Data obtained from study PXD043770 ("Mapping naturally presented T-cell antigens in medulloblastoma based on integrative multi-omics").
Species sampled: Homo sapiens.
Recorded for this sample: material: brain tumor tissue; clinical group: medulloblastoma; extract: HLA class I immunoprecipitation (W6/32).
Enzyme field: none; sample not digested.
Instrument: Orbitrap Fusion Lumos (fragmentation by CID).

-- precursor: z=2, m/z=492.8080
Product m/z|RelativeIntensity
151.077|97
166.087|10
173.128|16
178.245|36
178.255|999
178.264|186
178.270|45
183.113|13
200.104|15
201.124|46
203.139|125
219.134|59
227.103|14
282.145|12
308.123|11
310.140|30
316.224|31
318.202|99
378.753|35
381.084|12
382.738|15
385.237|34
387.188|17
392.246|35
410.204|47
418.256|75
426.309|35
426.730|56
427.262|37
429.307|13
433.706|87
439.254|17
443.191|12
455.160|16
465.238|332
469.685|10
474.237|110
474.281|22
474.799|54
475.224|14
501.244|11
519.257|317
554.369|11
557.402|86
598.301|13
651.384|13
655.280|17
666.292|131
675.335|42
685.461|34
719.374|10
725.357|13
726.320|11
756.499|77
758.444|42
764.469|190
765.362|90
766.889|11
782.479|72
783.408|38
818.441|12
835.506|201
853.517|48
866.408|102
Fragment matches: 203.139 y2 +AL; 316.224 y3 +L; 429.307 y4 +L; 557.402 y5 +K; 685.461 y6 +Q; 756.499 y7 +A; 378.753 y7^2; 782.479 b7; 853.517 b8 +A; 427.262 b8^2; 282.145 b3-H2O; 410.204 b4-H2O; 651.384 b6-H2O; 764.469 b7-H2O; 382.738 b7-H2O^2; 835.506 b8-H2O; 418.256 b8-H2O^2; 201.124 a2; 426.309 int(KLLA)
Putative IDs: {"EVAQKLLAL": "confident"}
Mods: none
Molecular formula: C45H81N11O13
Theoretical neutral mass: 983.6015 Da
Backbone bonds with an ion: 7 of 8
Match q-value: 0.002
From protein: Ubiquitin-associated domain-containing protein 1 (UBAC1, Q9BSL1)
Precursor neutral mass: 983.601 Da